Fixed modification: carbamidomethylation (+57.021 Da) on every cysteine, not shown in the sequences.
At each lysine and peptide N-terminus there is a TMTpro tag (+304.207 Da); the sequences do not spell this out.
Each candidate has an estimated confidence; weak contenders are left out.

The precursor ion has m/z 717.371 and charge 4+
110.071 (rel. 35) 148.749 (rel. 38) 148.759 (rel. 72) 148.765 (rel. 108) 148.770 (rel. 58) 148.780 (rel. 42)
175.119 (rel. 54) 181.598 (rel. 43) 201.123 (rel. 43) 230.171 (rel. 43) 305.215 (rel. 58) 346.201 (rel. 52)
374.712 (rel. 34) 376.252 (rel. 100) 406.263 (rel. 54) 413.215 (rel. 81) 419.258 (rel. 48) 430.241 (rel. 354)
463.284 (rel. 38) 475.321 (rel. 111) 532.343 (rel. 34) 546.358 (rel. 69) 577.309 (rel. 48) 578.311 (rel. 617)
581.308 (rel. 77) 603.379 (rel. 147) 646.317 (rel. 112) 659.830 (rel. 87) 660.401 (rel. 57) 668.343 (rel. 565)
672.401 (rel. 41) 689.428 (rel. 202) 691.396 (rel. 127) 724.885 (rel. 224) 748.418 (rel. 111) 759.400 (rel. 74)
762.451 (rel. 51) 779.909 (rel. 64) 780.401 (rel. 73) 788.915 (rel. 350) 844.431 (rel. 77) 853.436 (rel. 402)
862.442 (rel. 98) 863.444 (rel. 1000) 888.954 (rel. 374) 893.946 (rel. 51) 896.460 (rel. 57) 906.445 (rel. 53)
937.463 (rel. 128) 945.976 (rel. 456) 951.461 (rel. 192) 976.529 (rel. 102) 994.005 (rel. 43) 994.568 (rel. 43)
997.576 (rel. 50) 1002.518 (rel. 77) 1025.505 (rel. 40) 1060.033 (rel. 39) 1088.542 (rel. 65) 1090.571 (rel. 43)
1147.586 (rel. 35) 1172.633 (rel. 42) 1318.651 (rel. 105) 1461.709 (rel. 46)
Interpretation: TGDLGDINAEQLPGREHLSEPGTR
Chance of being right: 0.99
Modifications: only the fixed ones | Formula: C114[13C]7H197N35[15N]2O43 | Backbone bonds with an ion: 18 of 23 | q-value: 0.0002 | From protein: Phospholipase A-2-activating protein (Plaa, P27612) | Residues: 326-349 | Protein's organism: Mus musculus | Measured neutral mass: 2865.455 Da | Residues whose order the peaks leave open: P13-R15, S19-E20, P21-T23
Annotation: 110.071 imm. H | 175.119 y1 | 201.123 int LS | 305.215 cleaved tag | 406.263 b1 | 413.215 y4-NH3 | 430.241 y4 | 463.284 b2 | 578.311 b3 | 646.317 y6 | 659.830 y12-NH3++ | 668.343 y12++ | 691.396 b4 | 724.885 y13++ | 748.418 b5 | 759.400 y7 | 779.909 y14-H2O++ | 780.401 y14-NH3++ | 788.915 y14++ | 844.431 y15-H2O++ | 853.436 y15++ | 863.444 b6 | 888.954 y16++ | 896.460 y8 | 937.463 y17-NH3++ | 945.976 y17++ | 976.529 b7 | 994.005 y18-NH3++ | 1002.518 y18++ | 1025.505 y9 | 1060.033 y19++ | 1088.542 y20++ | 1090.571 b8 | 1318.651 y12-NH3

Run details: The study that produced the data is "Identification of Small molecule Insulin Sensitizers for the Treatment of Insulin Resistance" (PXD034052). Organism: Mus musculus. Reduction, alkylation, SP3 cleanup, trypsin/Lys-C digestion, TMTpro-16plex labelling, pooling, basic pH reverse-phase fractionation (24 fractions, 12 analysed), stage-tip desalting, LC-MS/MS on Orbitrap Eclipse. The sample: multiplex: pooled TMTpro-16plex channels of mixed experimental conditions. Digestion enzyme: trypsin. The instrument was Orbitrap Eclipse, and the fragmentation method was HCD.